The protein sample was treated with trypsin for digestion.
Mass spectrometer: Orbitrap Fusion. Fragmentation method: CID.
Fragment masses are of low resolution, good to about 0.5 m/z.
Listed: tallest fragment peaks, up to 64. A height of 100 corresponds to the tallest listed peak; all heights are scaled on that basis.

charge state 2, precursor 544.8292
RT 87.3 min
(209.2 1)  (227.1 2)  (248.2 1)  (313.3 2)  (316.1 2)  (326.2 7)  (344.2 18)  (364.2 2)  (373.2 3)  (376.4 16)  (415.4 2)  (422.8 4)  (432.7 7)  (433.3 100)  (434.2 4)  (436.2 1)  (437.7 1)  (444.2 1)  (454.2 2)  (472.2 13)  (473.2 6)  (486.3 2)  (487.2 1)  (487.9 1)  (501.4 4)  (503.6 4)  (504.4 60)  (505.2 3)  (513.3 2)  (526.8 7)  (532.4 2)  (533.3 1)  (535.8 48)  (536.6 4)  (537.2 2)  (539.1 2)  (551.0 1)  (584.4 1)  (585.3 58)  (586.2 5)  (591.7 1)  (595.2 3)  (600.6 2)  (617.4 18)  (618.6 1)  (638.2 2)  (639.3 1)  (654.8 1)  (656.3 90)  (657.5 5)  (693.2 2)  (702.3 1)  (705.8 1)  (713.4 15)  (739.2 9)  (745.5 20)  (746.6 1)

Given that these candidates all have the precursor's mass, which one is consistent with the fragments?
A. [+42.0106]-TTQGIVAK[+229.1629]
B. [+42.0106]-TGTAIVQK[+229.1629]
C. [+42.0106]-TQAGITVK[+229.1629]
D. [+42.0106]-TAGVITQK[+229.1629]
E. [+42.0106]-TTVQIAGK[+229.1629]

Answer: E ([+42.0106]-TTVQIAGK[+229.1629]).

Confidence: 99%
Ion assignments:
* 326.2 = b3-H2O
* 344.2 = b3
* 373.2 = y5++
* 376.4 = y1
* 422.8 = y6++
* 433.3 = y2
* 434.2 = y2 iso1
* 454.2 = b4-H2O
* 472.2 = b4
* 504.4 = y3
* 505.2 = y3 iso1
* 535.8 = prec-H2O++
* 585.3 = b5
* 586.2 = b5 iso1
* 617.4 = y4
* 656.3 = b6
* 713.4 = b7
* 745.5 = y5
* 746.6 = y5 iso1